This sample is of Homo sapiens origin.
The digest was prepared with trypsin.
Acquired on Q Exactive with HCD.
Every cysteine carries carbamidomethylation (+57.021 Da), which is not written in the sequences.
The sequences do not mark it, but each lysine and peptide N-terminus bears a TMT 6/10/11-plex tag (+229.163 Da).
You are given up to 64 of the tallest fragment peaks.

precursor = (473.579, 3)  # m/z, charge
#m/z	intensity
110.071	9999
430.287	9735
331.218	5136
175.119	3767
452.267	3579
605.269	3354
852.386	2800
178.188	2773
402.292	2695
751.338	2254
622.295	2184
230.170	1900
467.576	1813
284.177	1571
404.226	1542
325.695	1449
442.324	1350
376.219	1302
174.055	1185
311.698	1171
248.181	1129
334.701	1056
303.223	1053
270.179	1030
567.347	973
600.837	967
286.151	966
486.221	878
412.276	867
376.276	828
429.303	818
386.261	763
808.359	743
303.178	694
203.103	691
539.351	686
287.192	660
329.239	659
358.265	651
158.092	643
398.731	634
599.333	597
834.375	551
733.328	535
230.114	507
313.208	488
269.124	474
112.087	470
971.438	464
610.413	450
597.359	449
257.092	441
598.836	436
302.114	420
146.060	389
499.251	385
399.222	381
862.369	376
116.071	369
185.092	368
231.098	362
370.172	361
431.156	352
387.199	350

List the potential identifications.
1. TVHTEW[+31.9898]TQR (90%)

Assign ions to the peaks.
110.071 = imm. H, 430.287 = b2, 331.218 = b1, 175.119 = y1, 605.269 = y4-NH3, 852.386 = y6, 402.292 = a2, 751.338 = y5, 622.295 = y4, 230.170 = tag ion, 467.576 = parent-H2O^3+, 284.177 = b3^2+, 404.226 = y3, 325.695 = b4-H2O^2+, 334.701 = b4^2+, 303.223 = a1, 567.347 = b3, 286.151 = y2-NH3, 486.221 = y7-H2O^2+, 412.276 = b2-H2O, 303.178 = y2, 203.103 = internal TE-CO, 539.351 = a3, 158.092 = y1-NH3, 834.375 = y6-H2O, 733.328 = y5-H2O, 230.114 = internal TQ, 112.087 = imm. R-NH3, 971.438 = y7-H2O, 499.251 = b6-H2O^2+, 399.222 = b5^2+, 231.098 = internal TE, 387.199 = y3-NH3

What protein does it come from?
Acylamino-acid-releasing enzyme (APEH, P13798), residues 45 to 53.

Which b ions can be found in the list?
b1, b2, b3, b4 and b5.

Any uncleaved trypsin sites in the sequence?
No missed sites.